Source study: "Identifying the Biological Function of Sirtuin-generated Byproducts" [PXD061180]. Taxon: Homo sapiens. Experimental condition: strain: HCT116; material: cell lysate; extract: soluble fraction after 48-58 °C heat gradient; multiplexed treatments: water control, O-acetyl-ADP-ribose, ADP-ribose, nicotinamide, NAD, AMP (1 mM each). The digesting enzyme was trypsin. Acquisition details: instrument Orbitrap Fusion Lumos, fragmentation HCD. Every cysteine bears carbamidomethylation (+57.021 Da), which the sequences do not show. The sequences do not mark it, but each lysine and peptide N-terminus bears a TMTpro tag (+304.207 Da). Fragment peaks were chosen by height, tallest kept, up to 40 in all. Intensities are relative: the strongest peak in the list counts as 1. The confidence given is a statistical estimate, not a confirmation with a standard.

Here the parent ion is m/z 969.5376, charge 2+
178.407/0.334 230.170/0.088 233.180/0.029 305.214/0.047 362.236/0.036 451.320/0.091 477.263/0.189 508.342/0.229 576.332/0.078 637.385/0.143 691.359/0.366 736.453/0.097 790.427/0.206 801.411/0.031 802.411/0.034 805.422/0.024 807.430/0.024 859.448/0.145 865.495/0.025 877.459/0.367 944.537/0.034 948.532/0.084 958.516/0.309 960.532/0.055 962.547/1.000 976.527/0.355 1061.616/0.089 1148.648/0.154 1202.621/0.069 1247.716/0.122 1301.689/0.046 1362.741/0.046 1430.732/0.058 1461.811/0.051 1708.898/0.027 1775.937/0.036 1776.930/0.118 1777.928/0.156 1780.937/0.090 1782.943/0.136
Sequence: GDVDVSVPEVEGK
Estimated confidence: very strong, 99%
Next best: none
Chemical formula: C72[13C]14H142N16[15N]4O29
Mass error: +0.2 ppm
Intensity explained: 80%
Backbone bonds with an ion: 12 of 12
From protein: Neuroblast differentiation-associated protein AHNAK (AHNAK, Q09666)
Species: Homo sapiens
Order not shown by the fragments: none
Peak annotations:
962.547: y6
877.459: b6
691.359: b4
976.527: b7
958.516: b7-18
508.342: y2
790.427: b5
477.263: b2
1148.648: y8
859.448: b6-18
637.385: y3
1247.716: y9
736.453: y4
451.320: y1
1061.616: y7
948.532: a7
576.332: b3
1202.621: b9
1430.732: b11
960.532: precursor-18^2
1461.811: y11
305.214: cleaved tag
1362.741: y10
1301.689: b10
362.236: b1
944.537: y6-18
865.495: y5